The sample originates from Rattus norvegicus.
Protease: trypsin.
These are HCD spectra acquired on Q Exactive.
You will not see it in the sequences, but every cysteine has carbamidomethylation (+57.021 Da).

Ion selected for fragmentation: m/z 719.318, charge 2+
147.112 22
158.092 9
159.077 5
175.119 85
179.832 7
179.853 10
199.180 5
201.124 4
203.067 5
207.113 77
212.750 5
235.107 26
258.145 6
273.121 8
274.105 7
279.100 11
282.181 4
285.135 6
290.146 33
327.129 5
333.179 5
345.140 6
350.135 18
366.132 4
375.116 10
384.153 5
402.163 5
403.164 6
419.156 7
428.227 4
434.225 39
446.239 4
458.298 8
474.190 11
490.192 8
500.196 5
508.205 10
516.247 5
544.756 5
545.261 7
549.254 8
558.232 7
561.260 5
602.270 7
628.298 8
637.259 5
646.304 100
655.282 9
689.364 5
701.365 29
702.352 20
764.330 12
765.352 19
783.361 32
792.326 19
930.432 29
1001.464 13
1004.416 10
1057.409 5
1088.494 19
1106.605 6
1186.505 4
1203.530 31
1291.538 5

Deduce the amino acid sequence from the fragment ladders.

The precursor appears at m/z 719.318 with charge 2+; its neutral mass is 1436.621 Da.

The y ions, taken from the C-terminus, build up from water plus a proton (19.018):
y1 147.112: +128.094 = K
y? 333.179: +186.067 = maybe W, or A + D, or E + G; order not shown
y? 434.225: +101.046 = T
y? 549.254: +115.029 = D
y? 646.304: +97.050 = P
y? 783.361: +137.057 = H
y? 930.432: +147.071 = F
y? 1001.464: +71.032 = A
y? 1088.494: +87.030 = S
y? 1203.530: +115.036 = D
What is left from the last y ion to MH+: 234.10 = maybe A + Y, or F + S, or H + P; order not shown

b-ion ladder, read starting at the N-terminus, from a single proton (1.007):
b2 235.107: +234.100 = maybe A + Y, or F + S, or H + P; order not shown
b3 350.135: +115.028 = D
b5 508.205: +158.070 = maybe A + S, or G + T; order not shown
b6 655.282: +147.077 = F
b7 792.326: +137.044 = H
b9 1004.416: +212.090 = maybe D + P; order not shown
b? 1291.538: +287.122 = maybe M + R, or T + W; order not shown
Gap between the last b ion and the whole peptide (MH+, less water): 128.08 = K

Partial sequence: <gap 234.100>DSAFHPDT<gap 186.067>K.

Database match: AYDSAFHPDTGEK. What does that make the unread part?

Gap 234.100 -> AY (234.100)
Gap 186.067 -> GE (186.064)
Total: 1436.621 Da calculated, 1436.621 Da from the precursor.

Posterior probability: 0.99
Ions assigned: 147.11 = y1 | 159.08 = internal SA | 203.07 = internal DS | 207.11 = a2 | 235.11 = b2 | 258.15 = y2-H2O | 274.11 = internal DSA | 279.10 = internal YD | 285.14 = internal FH | 333.18 = y3 | 350.14 = b3 | 366.13 = internal YDS | 419.16 = b4-H2O | 434.23 = y4 | 490.19 = b5-H2O | 500.20 = internal PDTGE | 508.21 = b5 | 544.76 = y10²⁺ | 545.26 = y10²⁺ M+1 | 549.25 = y5 | 602.27 = y11²⁺ | 628.30 = y6-H2O | 637.26 = b6-H2O | 646.30 = y6 | 655.28 = b6 | 765.35 = y7-H2O | 783.36 = y7 | 792.33 = b7 | 930.43 = y8 | 1001.46 = y9 | 1004.42 = b9 | 1088.49 = y10 | 1186.51 = y11-NH3 | 1203.53 = y11 | 1291.54 = b12